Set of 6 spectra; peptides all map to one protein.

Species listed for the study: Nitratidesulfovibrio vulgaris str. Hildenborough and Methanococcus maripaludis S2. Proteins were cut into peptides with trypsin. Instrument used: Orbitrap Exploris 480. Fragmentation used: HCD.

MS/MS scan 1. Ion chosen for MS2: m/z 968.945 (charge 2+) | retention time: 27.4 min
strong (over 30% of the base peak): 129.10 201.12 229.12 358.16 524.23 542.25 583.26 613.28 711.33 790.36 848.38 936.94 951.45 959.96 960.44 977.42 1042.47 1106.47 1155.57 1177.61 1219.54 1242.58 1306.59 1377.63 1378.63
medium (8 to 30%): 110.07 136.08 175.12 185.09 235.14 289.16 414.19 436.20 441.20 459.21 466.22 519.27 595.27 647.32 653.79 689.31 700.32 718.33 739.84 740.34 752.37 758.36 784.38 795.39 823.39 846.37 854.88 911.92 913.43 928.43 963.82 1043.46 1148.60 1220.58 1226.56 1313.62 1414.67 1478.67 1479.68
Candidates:
1. DLETTASIEEHQFM[Oxidation]NR 0.99
Matched peaks:
175.12,y1+ +R
289.16,y2+ +N
436.20,y3+ +M[Oxidation]
583.26,y4+ +F
711.33,y5+ +Q
848.38,y6+ +H
977.42,y7+ +E
1106.47,y8+ +E
1219.54,y9+ +I
1306.59,y10+ +S
653.79,y10++
1377.63,y11+ +A
689.31,y11++
1478.67,y12+ +T
739.84,y12++
790.36,y13++ +T
854.88,y14++ +E
229.12,b2+ +DL
358.16,b3+ +E
459.21,b4+ +T
718.33,b7+ +TAS
960.44,b9+ +IE
1226.56,b11+ +EH
519.27,y4-CH4SO+
647.32,y5-CH4SO+
784.38,y6-CH4SO+
913.43,y7-CH4SO+
1042.47,y8-CH4SO+
1242.58,y10-CH4SO+
1313.62,y11-CH4SO+
1414.67,y12-CH4SO+
846.37,y14-NH3++
441.20,b4-H2O+
542.25,b5-H2O+
613.28,b6-H2O+
700.32,b7-H2O+
201.12,a2+
936.94,precursor-CH4SO++
110.07,immonium H
740.34,y12++ iso1
1378.63,y11+ iso1
1479.68,y12+ iso1

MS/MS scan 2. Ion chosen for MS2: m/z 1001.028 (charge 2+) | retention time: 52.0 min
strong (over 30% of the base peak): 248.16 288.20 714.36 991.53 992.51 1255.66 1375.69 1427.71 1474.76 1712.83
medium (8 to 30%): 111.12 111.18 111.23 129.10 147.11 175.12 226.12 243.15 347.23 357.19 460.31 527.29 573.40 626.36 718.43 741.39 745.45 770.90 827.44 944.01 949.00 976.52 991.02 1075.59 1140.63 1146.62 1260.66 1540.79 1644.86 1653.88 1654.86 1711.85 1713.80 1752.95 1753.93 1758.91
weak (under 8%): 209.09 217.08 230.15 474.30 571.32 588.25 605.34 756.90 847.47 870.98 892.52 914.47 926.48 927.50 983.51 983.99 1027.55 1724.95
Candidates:
1. NKNGLVDNAVEELMSVLR 0.99
Matched peaks:
175.12,y1+ +R
288.20,y2+ +L
474.30,y4+ +SV
605.34,y5+ +M
718.43,y6+ +L
847.47,y7+ +E
976.52,y8+ +E
1075.59,y9+ +V
1146.62,y10+ +A
1260.66,y11+ +N
1375.69,y12+ +D
1474.76,y13+ +V
1644.86,y15+ +GL
1758.91,y16+ +N
944.01,y17++ +K
243.15,b2+ +NK
357.19,b3+ +N
527.29,b5+ +GL
626.36,b6+ +V
741.39,b7+ +D
926.48,b9+ +NA
226.12,b2-NH3+
992.51,precursor-NH3++

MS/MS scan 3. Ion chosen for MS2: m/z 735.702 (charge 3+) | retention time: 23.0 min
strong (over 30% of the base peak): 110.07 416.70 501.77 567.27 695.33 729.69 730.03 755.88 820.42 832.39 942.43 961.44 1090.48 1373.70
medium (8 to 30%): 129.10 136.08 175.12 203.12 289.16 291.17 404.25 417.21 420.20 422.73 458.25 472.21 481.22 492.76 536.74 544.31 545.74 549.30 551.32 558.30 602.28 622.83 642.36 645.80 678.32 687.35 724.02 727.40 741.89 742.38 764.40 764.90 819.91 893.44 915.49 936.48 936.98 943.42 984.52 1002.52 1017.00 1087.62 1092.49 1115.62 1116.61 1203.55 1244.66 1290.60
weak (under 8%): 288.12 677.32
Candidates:
1. KRDLETTASIEEHQFMNR 0.99
Matched peaks:
175.12,y1+ +R
289.16,y2+ +N
420.20,y3+ +M
567.27,y4+ +F
695.33,y5+ +Q
832.39,y6+ +H
416.70,y6++
961.44,y7+ +E
481.22,y7++
1090.48,y8+ +E
545.74,y8++
1203.55,y9+ +I
602.28,y9++
1290.60,y10+ +S
645.80,y10++
642.36,b5+
422.73,b7++ +TT
915.49,b8+ +A
458.25,b8++
1002.52,b9+ +S
501.77,b9++
1115.62,b10+ +I
558.30,b10++
1244.66,b11+ +E
622.83,b11++
1373.70,b12+ +E
687.35,b12++
755.88,b13++ +H
819.91,b14++ +Q
893.44,b15++ +F
943.42,y7-H2O+
472.21,y7-H2O++
536.74,y8-H2O++
984.52,b9-H2O+
492.76,b9-H2O++
549.30,b10-H2O++
1087.62,a10+
729.69,precursor-H2O+++
730.03,precursor-NH3+++
110.07,immonium H
820.42,b14++ iso1

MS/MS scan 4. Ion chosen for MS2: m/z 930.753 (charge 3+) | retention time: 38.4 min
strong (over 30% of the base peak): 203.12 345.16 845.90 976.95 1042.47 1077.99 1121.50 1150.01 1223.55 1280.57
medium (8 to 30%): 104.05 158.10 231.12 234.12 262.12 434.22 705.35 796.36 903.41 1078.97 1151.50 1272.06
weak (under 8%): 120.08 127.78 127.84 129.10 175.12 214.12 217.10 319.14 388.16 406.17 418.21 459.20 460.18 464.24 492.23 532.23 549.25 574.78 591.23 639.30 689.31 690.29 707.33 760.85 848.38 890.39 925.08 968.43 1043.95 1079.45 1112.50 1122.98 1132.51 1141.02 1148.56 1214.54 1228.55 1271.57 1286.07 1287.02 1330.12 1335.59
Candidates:
1. MVNFGSAMFDVANEEGLASDRDQMR 0.99
Matched peaks:
175.12,y1+ +R
434.22,y3+ +QM
705.35,y5+ +RD
574.78,y10++
639.30,y11++ +E
760.85,y13++ +NE
796.36,y14++ +A
845.90,y15++ +V
903.41,y16++ +D
976.95,y17++ +F
1042.47,y18++ +M
1077.99,y19++ +A
1150.01,y21++ +GS
1223.55,y22++ +F
1280.57,y23++ +N
231.12,b2+ +MV
345.16,b3+ +N
492.23,b4+ +F
549.25,b5+ +G
707.33,b7+ +SA
1121.50,b21++
890.39,y7-NH3+
968.43,y17-NH3++
1141.02,y21-H2O++
1214.54,y22-H2O++
1271.57,y23-H2O++
1272.06,y23-NH3++
532.23,b5-NH3+
689.31,b7-H2O+
690.29,b7-NH3+
1112.50,b21-H2O++
203.12,a2+
464.24,a4+
925.08,precursor-NH3+++
214.12,int. VN
234.12,int. NF-CO
262.12,int. NF
319.14,int. NFG
406.17,int. NFGS
418.21,int. VNFG
104.05,immonium M
120.08,immonium F

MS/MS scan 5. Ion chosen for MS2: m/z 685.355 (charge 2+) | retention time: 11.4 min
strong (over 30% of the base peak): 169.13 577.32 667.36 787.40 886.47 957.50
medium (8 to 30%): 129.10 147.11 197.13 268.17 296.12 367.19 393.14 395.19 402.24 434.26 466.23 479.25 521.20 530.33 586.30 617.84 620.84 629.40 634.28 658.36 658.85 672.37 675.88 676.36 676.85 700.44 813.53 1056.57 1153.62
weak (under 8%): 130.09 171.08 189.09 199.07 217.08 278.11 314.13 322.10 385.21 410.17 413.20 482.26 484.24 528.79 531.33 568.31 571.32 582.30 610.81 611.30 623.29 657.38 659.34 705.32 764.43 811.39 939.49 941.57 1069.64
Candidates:
1. ESPVAVDTHSTVK 0.99
Matched peaks:
147.11,y1+ +K
434.26,y4+ +STV
571.32,y5+ +H
672.37,y6+ +T
787.40,y7+ +D
886.47,y8+ +V
957.50,y9+ +A
479.25,y9++
1056.57,y10+ +V
528.79,y10++
1153.62,y11+ +P
577.32,y11++
620.84,y12++ +S
217.08,b2+ +ES
314.13,b3+ +P
413.20,b4+ +V
484.24,b5+ +A
129.10,y1-H2O+
130.09,y1-NH3+
939.49,y9-H2O+
568.31,y11-H2O++
199.07,b2-H2O+
296.12,b3-H2O+
395.19,b4-H2O+
466.23,b5-H2O+
189.09,a2+
385.21,a4+
676.36,precursor-H2O++
169.13,int. PV-CO
197.13,int. PV
268.17,int. PVA

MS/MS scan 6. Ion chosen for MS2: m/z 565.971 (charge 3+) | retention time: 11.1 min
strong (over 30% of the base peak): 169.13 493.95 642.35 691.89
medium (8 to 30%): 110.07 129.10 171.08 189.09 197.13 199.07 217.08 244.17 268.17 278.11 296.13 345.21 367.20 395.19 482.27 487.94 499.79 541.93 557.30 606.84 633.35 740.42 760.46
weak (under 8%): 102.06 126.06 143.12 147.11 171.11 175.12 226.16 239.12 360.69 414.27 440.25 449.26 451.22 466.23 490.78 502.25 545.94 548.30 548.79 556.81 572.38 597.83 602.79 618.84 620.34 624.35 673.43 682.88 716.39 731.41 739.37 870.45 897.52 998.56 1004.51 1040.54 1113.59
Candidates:
1. ESPVAVDTHSTVKTPK 0.99
Matched peaks:
147.11,y1+ +K
244.17,y2+ +P
345.21,y3+ +T
572.38,y5+ +VK
673.43,y6+ +T
760.46,y7+ +S
897.52,y8+ +H
449.26,y8++
998.56,y9+ +T
499.79,y9++
1113.59,y10+ +D
557.30,y10++
606.84,y11++ +V
642.35,y12++ +A
691.89,y13++ +V
740.42,y14++ +P
493.95,y14+++
217.08,b2+ +ES
129.10,y1-H2O+
226.16,y2-H2O+
490.78,y9-H2O++
597.83,y11-H2O++
633.35,y12-H2O++
682.88,y13-H2O++
731.41,y14-H2O++
199.07,b2-H2O+
296.13,b3-H2O+
395.19,b4-H2O+
466.23,b5-H2O+
102.06,a1+
189.09,a2+
143.12,int. VA-CO
169.13,int. PV-CO
171.11,int. VA
197.13,int. PV
239.12,int. TH
268.17,int. PVA
482.27,int. PVAVD
110.07,immonium H

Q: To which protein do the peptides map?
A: Adenylate kinase (adkA, Q6LYG0, Methanococcus maripaludis).

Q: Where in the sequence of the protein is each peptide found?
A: MVNFGSAMFDVANEEGLASDRDQMR (36-60), ESPVAVDTHSTVK (84-96), ESPVAVDTHSTVKTPK (84-99), KRDLETTASIEEHQFMNR (139-156), DLETTASIEEHQFMNR (141-156), NKNGLVDNAVEELMSVLR (175-192).

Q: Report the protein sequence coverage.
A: The peptides cover 77 of the 192 residues, i.e. 40%.